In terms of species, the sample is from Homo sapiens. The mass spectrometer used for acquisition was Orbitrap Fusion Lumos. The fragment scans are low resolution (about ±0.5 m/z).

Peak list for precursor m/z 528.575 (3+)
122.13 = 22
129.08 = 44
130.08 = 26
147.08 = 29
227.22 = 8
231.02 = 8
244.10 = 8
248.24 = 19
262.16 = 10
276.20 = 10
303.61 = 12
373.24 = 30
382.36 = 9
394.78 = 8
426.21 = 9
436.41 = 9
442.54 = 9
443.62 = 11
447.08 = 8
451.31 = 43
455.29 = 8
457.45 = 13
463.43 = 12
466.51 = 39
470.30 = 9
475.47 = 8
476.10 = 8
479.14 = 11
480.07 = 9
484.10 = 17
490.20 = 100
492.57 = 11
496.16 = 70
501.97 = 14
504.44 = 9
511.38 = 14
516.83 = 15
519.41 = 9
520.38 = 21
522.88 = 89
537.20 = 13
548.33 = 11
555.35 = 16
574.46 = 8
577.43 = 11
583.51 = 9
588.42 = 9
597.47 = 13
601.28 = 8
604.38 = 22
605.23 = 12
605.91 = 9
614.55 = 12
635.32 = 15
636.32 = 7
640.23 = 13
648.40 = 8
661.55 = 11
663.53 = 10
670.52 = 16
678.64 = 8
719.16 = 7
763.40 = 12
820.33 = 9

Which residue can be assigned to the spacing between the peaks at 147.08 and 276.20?
Difference 129.12, in line with glutamate (E) (residue mass 129.04).

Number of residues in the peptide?
Residues: 13.

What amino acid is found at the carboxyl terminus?
Lysine [K].

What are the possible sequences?
#1 EEARS[+79.9663]PADKFPEK (near certain)

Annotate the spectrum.
  129.08 y1-H2O
  147.08 y1
  231.02 a2
  244.10 b4^2+
  276.20 y2
  373.24 y3
  382.36 y6^2+
  466.51 y8^2+
  496.16 parent-H3PO4^3+
  520.38 y4
  522.88 parent-H2O^3+
  555.35 b5-H3PO4
  605.91 b11-H3PO4^2+
  635.32 b5-H2O
  636.32 b5-H2O 13C
  648.40 y5
  663.53 y11^2+
  670.52 b12-H3PO4^2+
  763.40 y6

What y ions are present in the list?
y1, y2, y3, y4, y5, y6, y8 and y11.

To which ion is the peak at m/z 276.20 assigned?
The identity of the m/z 276.20 peak is y2: the last 2 residues (EK), charge 1+.

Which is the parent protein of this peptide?
Neurofilament heavy polypeptide (NEFH, P12036), residues 772 to 784.